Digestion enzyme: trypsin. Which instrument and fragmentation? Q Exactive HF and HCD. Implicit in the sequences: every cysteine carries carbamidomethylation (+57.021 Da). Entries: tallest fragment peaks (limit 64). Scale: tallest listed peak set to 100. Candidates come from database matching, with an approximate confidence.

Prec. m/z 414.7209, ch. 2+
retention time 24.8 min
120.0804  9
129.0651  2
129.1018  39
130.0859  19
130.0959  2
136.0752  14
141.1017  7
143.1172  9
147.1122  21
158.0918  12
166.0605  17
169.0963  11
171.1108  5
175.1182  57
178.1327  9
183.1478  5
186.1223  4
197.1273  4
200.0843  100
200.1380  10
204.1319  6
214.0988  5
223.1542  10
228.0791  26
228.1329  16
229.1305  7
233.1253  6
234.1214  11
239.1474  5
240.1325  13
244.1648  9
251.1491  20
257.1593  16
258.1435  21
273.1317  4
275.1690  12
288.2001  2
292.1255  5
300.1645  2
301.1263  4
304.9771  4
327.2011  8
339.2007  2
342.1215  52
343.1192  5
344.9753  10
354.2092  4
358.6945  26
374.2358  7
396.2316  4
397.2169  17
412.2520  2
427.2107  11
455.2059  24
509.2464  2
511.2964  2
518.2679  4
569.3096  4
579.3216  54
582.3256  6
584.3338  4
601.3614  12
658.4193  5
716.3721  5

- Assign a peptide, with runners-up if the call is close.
  GHM[+15.9949]LGIGK, 0.95

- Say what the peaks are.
  129.10 y_1-H2O
130.09 y_1-NH3
147.11 y_1
186.12 y_2-H2O
204.13 y_2
244.16 y_5++
342.12 b_3
374.24 y_4
427.21 a_4
455.21 b_4